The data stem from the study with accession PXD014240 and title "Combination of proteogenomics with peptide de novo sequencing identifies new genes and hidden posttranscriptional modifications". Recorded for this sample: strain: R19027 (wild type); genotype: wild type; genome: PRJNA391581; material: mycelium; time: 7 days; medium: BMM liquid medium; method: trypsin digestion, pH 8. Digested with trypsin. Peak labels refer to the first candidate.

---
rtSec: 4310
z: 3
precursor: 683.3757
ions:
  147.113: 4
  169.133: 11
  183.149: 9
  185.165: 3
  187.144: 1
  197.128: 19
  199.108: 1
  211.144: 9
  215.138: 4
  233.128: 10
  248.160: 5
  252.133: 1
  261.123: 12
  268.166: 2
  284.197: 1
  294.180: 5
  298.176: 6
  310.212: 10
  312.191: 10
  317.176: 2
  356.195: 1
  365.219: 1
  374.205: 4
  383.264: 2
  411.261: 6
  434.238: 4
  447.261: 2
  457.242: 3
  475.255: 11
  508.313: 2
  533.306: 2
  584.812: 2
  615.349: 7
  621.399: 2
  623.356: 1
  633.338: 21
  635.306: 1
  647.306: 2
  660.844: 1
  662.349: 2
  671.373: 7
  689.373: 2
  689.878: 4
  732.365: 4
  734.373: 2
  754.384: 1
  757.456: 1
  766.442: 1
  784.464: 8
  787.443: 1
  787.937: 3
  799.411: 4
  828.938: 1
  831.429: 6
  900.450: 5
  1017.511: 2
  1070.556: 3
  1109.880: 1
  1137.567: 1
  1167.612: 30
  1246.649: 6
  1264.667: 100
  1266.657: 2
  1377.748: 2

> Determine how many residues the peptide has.
Its length is 18 residues.

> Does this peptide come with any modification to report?
No, nothing to report.

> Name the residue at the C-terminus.
Lysine, symbol K.

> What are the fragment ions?
y1 (147.113), int(PV-CO) (169.133), int(PI-CO) (183.149), int(IT-CO) (187.144), int(PV) (197.128), int(TP) (199.108), int(PI) (211.144), int(IT) (215.138), a2 (233.128), y2 (248.160), int(PPG) (252.133), b2 (261.123), int(PGI) (268.166), int(PIT-H2O) (294.180), int(TPV) (298.176), int(PVL) (310.212), int(PIT) (312.191), b3-H2O (356.195), int(LPPG) (365.219), b3 (374.205), int(ITPV) (411.261), y3 (434.238), a4 (447.261), b4-H2O (457.242), b4 (475.255), int(PITPV) (508.313), y4 (533.306), int(PITPVL) (621.399), y5 (662.349), b6 (671.373), y12^2 (689.373), b7-H2O (766.442), b7 (784.464), y14^2 (787.443), y6 (799.411), y7 (900.450), y9 (1070.556), y10 (1167.612), y11-H2O (1246.649), y11 (1264.667), y12 (1377.748)

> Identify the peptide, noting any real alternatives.
YPITPVLPPGITHEVWTK (confidence 0.99)

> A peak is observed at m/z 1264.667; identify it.
mz=1264.667; ion=y11; description=the last 11 residues (PPGITHEVWTK), charge 1+

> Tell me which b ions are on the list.
b2, b3, b4, b6 and b7.

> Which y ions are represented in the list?
y1, y2, y3, y4, y5, y6, y7, y9, y10, y11, y12 and y14.

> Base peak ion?
The identity of the m/z 1264.667 peak is y11: the last 11 residues (PPGITHEVWTK), charge 1+.